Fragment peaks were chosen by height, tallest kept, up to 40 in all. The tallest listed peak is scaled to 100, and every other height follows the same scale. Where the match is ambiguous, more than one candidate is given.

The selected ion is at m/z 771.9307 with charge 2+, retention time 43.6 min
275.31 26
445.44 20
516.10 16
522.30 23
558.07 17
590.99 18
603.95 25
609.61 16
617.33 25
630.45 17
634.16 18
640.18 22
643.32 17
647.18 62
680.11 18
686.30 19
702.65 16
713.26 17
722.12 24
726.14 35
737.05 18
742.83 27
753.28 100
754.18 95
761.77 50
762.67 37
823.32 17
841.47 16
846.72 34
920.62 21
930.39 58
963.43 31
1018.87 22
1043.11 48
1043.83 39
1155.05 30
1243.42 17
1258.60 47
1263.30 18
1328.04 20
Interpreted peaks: 516.10 -> y4; 930.39 -> y8; 1043.11 -> y9 +I; 522.30 -> y9^2; 1243.42 -> y11 +TV; 726.14 -> b6; 841.47 -> b7 +D; 823.32 -> b7-H2O
Possible sequences:
  WLTVILDEGQQIK [0.99]
Mass error: +1.0 ppm | From protein: Non-specific serine/threonine protein kinase (Amuc_1769, B2UMN1) | Residues: 826-838 | Taxon: Akkermansia muciniphila | Order not fixed by the main ion series: W1-L2, T3-V4, E8-G9, Q10-K13

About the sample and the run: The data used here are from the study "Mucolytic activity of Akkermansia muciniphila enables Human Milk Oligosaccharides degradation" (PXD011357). The analysed material came from Akkermansia muciniphila ATCC BAA-835. Experimental condition: strain: Muc T (ATCC BAA-835); material: cells; genotype: wild type; medium: basal medium with 0.5% purified mucin; time: 15 h. Cleavage enzyme: trypsin. Peptides were fragmented with CID and the spectra were recorded on LTQ Orbitrap. Fragment masses are of low resolution, good to about 0.5 m/z.